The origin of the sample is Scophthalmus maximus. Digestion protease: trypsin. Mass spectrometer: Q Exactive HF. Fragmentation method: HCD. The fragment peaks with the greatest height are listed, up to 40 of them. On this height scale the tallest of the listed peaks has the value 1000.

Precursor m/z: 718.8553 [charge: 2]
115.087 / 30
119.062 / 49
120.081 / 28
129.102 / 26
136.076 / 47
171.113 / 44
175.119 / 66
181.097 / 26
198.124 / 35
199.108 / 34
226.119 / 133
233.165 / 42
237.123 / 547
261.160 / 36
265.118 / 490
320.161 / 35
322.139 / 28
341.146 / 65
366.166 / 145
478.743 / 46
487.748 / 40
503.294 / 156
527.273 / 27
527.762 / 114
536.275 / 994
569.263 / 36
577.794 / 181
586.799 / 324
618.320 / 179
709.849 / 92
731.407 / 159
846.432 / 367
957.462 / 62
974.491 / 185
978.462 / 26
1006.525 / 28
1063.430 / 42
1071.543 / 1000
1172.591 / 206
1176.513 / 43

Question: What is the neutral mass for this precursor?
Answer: Mass (neutral) 1435.696 Da, computed as (m/z − 1.00728) × 2.

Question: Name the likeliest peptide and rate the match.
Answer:
- TYTPQDIDSQLR (almost certain, 99%)

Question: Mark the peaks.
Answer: 175.12: y(1) | 503.29: y(4) | 618.32: y(5) | 731.41: y(6) | 846.43: y(7) | 974.49: y(8) | 487.75: y(8)^2+ | 1071.54: y(9) | 536.28: y(9)^2+ | 1172.59: y(10) | 586.80: y(10)^2+ | 265.12: b(2) | 366.17: b(3) | 957.46: y(8)-NH3 | 478.74: y(8)-H2O^2+ | 527.27: y(9)-H2O^2+ | 527.76: y(9)-NH3^2+ | 577.79: y(10)-H2O^2+ | 237.12: a(2) | 709.85: parent-H2O^2+ | 171.11: internal-TP-CO | 181.10: internal-TP-H2O | 198.12: internal-PQ-CO | 199.11: internal-TP | 226.12: internal-PQ | 341.15: internal-PQD | 136.08: imm Y

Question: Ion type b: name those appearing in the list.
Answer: b2 and b3.

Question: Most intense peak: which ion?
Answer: Peak at m/z 1071.543, assigned y(9): the last 9 residues (PQDIDSQLR), charge 1+.

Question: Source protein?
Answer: DEP domain-containing protein (zgc:152951, A0A8D3A5K2), residues 399 to 410 (not unique: other genes encoding it, 2).